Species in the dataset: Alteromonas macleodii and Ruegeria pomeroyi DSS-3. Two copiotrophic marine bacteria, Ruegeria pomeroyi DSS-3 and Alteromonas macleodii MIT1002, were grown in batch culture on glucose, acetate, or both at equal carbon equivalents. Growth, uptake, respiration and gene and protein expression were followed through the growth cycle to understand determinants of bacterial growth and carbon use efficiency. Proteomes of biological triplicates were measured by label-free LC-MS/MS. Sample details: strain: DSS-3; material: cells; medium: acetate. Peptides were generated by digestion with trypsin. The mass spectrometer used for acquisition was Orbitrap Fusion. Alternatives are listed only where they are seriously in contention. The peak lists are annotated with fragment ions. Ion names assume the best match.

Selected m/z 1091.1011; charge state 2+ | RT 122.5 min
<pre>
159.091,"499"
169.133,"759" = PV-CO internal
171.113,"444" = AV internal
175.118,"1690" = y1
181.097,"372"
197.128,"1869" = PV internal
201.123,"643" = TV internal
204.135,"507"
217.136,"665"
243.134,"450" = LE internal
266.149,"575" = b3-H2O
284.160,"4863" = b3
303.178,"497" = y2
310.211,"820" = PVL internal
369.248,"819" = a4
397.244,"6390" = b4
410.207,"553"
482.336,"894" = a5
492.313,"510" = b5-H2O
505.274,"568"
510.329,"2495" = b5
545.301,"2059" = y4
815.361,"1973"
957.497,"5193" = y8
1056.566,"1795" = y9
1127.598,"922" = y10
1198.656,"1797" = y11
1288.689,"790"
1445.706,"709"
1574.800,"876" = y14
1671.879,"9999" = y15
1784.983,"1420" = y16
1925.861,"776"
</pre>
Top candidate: SPVLLPFTQAAVPTVDLEQR
Match probability: 0.99
Formula: C99H161N25O30
Bonds covered: 11 of 19
From protein: Ribosome maturation factor RimM (rimM, Q5LNF0)
Precursor neutral mass: 2180.188 Da
Order taken from the database: S1-V3, F7-Q9, P13-D16, L17-E18